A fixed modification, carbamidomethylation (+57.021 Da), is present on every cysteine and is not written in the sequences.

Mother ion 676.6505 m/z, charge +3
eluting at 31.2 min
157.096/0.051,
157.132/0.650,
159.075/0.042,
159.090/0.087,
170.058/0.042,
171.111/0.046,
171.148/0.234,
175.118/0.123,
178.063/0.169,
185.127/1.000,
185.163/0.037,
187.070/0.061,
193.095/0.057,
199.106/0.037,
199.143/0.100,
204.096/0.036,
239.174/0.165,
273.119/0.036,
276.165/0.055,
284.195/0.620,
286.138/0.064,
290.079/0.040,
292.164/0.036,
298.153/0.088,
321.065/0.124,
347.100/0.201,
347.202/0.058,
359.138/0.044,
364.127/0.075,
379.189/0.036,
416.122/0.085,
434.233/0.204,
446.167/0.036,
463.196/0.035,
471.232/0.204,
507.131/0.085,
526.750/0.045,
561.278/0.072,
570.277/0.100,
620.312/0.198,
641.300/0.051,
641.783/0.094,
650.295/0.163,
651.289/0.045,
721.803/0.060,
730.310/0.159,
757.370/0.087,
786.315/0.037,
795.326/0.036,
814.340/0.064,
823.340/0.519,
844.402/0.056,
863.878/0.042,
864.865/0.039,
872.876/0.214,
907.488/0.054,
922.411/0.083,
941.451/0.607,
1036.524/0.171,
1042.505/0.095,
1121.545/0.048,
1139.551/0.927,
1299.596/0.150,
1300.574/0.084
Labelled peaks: {"157.096": "int VG", "157.132": "a2+", "159.075": "int SA", "159.090": "immonium W", "171.111": "int PT-CO", "171.148": "int VV-CO", "175.118": "y1+", "185.127": "b2+", "187.070": "int GE", "199.106": "int PT", "199.143": "int VV", "276.165": "y2+", "284.195": "b3+", "286.138": "int VGE", "290.079": "int EC", "321.065": "int CC", "347.100": "int GEC", "347.202": "y3+", "359.138": "int CPT", "379.189": "y6++", "434.233": "y4+", "446.167": "int VGEC", "471.232": "y8++", "507.131": "int GECC", "561.278": "y10-H2O++", "570.277": "y10++", "620.312": "y5+", "641.783": "y11-NH3++", "650.295": "y11++", "721.803": "y12-NH3++", "730.310": "y12++", "757.370": "y6+", "786.315": "y13-NH3++", "814.340": "y14-H2O++", "823.340": "y14++", "844.402": "y7+", "863.878": "y15-H2O++", "872.876": "y15++", "922.411": "y16++", "941.451": "y8+", "1042.505": "y9+", "1121.545": "y10-H2O+", "1139.551": "y10+"}
Call: ALVVGECCPTPSHWSATR (very strong)
Modifications: only the fixed ones
Matched intensity: 84%
Backbone bonds with an ion: 15 of 17
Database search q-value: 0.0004
Organism: Homo sapiens
Measured neutral mass: 2026.930 Da
Peptide ends: one end was not made by the enzyme
Stretches of unproven order: A1-L2, G5-E6

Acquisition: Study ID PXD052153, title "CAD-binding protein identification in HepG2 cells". Species sampled: Homo sapiens. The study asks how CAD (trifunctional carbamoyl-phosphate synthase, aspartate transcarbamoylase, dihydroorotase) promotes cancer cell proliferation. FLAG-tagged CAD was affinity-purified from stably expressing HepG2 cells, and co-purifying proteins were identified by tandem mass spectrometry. Conditions of this sample: strain: HepG2; material: cell lysate; genotype: stable expression of FLAG-tagged CAD; treatment: pull-down with bait FLAG-CAD; extract: anti-FLAG M2 affinity purification, on-bead tryptic digest. The protease used was trypsin. For these measurements the instrument was Q Exactive and fragmentation was done by HCD.